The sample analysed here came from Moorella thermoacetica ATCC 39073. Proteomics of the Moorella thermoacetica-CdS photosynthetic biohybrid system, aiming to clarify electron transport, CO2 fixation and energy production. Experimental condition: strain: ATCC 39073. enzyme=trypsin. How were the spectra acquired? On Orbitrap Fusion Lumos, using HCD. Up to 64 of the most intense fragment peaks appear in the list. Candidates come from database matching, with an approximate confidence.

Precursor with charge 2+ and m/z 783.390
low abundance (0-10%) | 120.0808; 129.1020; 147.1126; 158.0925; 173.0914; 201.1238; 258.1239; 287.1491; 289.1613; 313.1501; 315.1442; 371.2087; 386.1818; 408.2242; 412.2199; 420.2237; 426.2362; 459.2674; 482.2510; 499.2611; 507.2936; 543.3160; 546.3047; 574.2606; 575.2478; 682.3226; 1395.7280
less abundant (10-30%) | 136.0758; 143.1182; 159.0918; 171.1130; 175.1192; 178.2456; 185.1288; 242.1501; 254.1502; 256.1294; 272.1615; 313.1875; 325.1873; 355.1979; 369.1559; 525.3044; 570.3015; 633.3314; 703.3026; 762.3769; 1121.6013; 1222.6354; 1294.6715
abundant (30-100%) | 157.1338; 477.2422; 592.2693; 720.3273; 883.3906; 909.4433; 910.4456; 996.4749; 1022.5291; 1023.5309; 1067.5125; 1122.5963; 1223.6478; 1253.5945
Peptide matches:
1. ALQWALYQN(deam)GTSGR (99%)
Modifications: deamidation on N9; Elemental formula: C69H104N20O22; Bond coverage: 10 of 13; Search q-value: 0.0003; Neutral mass: 1564.765 Da
Peak labels:
  136.08 Y immonium
  157.13 a2
  158.09 y1-NH3
  159.09 W immonium
  175.12 y1
  185.13 b2
  242.15 LQ internal
  258.12 WA internal
  287.15 QW-CO internal
  313.19 b3
  315.14 QW internal
  371.21 WAL internal
  386.18 QWA internal
  420.22 y4
  477.24 y5
  570.30 b5
  574.26 y6-H2O
  575.25 y6-NH3
  592.27 y6
  682.32 y12-H2O++
  703.30 y7-NH3
  720.33 y7
  883.39 y8
  996.47 y9
  1067.51 y10
  1253.59 y11